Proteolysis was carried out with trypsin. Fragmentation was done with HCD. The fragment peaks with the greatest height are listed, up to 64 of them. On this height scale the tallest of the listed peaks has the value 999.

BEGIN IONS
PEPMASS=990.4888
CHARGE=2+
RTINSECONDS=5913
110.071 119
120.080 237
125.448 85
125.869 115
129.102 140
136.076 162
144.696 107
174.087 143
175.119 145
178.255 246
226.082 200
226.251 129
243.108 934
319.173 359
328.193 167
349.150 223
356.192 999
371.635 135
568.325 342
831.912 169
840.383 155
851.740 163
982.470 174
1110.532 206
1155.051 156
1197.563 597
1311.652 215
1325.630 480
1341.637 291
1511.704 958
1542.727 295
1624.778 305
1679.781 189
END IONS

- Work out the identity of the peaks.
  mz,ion
175.119,y1 +R
568.325,y4 +FFV
982.470,y8
1110.532,y9 +Q
1197.563,y10 +S
1325.630,y11 +Q
1511.704,y12 +W
1624.778,y13 +I
243.108,b2 +NQ
356.192,b3 +L
226.082,b2-NH3
328.193,a3
120.080,immonium F

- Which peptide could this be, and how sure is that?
  NQLIWQSQNNADFFVR, very high